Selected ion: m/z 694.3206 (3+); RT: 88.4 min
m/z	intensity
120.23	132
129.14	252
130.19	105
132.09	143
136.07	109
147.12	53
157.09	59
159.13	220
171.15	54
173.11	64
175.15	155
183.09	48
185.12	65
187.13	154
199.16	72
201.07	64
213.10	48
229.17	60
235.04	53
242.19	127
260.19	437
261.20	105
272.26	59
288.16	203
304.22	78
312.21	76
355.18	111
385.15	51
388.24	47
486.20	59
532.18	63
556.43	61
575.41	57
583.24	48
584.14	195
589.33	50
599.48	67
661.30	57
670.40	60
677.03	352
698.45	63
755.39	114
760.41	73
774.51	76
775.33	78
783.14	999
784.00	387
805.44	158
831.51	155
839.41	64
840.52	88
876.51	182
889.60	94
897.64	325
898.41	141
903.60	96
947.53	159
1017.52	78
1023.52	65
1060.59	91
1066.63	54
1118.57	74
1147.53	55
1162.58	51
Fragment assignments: 175.15 y1 +R | 583.24 y4 +FFN | 584.14 y9++ | 677.03 y11++ +AD | 783.14 y13++ +PD | 840.52 y14++ +D | 897.64 y15++ +N | 288.16 b2 +TW | 157.09 y1-H2O | 831.51 y14-H2O++ | 260.19 a2 | 120.23 immonium F | 159.13 immonium W
Peptide candidates: {"TWNDPDADRELANFFNR": 0.99}
Chemical formula: C91H129N27O30; Calculated mass: 2079.9399 Da; Bond coverage: 7 of 16; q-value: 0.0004; Source protein: Type III restriction enzyme (MSMEI_1204, I7F7X4); Residues: 335-351; Precursor neutral mass: 2079.940 Da

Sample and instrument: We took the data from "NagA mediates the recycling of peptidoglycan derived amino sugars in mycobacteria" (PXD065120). Material from Mycolicibacterium smegmatis was analysed. The protease used was trypsin. Spectra from Orbitrap Fusion. Fragment m/z values are accurate only to about 0.5.